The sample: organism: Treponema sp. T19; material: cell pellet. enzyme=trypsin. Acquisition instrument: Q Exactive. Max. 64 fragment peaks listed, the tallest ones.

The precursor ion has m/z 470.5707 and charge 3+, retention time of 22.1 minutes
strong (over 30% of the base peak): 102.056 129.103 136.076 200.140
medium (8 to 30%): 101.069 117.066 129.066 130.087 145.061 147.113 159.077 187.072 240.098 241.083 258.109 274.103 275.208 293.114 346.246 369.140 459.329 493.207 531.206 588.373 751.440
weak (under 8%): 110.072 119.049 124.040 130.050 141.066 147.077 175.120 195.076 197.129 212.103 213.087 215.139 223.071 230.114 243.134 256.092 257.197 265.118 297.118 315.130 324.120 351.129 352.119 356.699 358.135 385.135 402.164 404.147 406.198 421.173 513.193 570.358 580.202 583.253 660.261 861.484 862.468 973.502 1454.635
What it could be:
1. SGEQEQYEIAKK: 0.99
Molecular formula: C60H96N16O23
Matched intensity: 79%
Backbone bonds with an ion: 10 of 11
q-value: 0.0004
Protein match: Peptidase S9 prolyl oligopeptidase catalytic domain-containing protein (HMPREF9195_01366, A0AA87NQJ8)
Neutral mass: 1408.690 Da
Order not shown by the fragments: S1-G2
Ions assigned: 129.103 (y1-H2O) | 136.076 (imm(Y)) | 102.056 (imm(E)) | 200.140 (internal AK) | 147.113 (y1) | 346.246 (y3) | 145.061 (b2) | 240.098 (internal EQ-H2O) | 275.208 (y2) | 459.329 (y4) | 117.066 (a2) | 293.114 (internal YE) | 258.109 (internal EQ) | 751.440 (y6) | 588.373 (y5) | 130.087 (y1-NH3) | 274.103 (b3) | 187.072 (internal GE) | 159.077 (internal GE-CO) | 531.206 (b5) | 402.164 (b4) | 570.358 (y5-H2O) | 406.198 (internal YEI) | 215.139 (internal EI-CO) | 265.118 (internal YE-CO) | 862.468 (y7-NH3) | 257.197 (y2-H2O) | 861.484 (y7-H2O) | 256.092 (b3-H2O) | 315.130 (internal GEQ) | 243.134 (internal EI) | 230.114 (internal EQ-CO) | 385.135 (b4-NH3) | 421.173 (internal EQY) | 513.193 (b5-H2O) | 297.118 (internal GEQ-H2O)